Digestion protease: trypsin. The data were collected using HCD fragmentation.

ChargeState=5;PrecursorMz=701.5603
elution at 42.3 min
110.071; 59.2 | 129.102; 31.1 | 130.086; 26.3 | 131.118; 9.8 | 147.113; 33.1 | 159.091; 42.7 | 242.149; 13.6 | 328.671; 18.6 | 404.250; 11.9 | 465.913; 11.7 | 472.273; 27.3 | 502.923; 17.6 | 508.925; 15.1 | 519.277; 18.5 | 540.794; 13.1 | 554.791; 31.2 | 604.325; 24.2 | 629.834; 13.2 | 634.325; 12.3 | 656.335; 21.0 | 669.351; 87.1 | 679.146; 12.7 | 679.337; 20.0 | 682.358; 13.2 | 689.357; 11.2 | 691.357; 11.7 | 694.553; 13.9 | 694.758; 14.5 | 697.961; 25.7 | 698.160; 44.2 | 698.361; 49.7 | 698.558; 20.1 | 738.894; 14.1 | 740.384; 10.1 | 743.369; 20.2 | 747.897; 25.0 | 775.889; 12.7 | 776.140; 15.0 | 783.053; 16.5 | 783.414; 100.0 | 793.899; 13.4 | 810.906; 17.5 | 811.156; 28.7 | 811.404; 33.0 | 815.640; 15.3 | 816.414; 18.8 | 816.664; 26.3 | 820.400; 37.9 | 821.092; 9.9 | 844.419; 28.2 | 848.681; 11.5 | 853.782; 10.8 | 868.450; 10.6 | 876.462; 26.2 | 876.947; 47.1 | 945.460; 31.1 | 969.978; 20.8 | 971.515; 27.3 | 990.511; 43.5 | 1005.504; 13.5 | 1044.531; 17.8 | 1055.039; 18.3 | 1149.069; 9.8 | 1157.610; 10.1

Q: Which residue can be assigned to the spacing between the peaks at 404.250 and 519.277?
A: Observed 115.027, residue mass 115.027, matched to aspartate (D).

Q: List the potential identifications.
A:
1. IQDAHRLHHVSSLAWLDEHTLVTTSHDASVK (confident, 99%)

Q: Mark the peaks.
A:
ion	m/z
Imm-H	110.071
y1-18	129.102
y1-17	130.086
y1	147.113
Imm-W	159.091
b2	242.149
y6^2+	328.671
y4	404.250
y13^3+	465.913
y14^3+	508.925
y5	519.277
b9^2+	554.791
b10^2+	604.325
y12^2+	629.834
y6	656.335
b12-18^2+	682.358
y13-18^2+	689.357
b12^2+	691.357
precursor-18^5+	697.961
precursor-17^5+	698.160
y13^2+	698.361
b13-18^2+	738.894
y7	743.369
b13^2+	747.897
b20^3+	783.053
b14^2+	783.414
y15^2+	820.400
y8	844.419
b22^3+	853.782
b15^2+	876.462
y16^2+	876.947
y9	945.460
y17^2+	969.978
b8	971.515
b17^2+	990.511
y18^2+	1005.504
y10	1044.531
b18^2+	1055.039
y21^2+	1149.069
y11	1157.610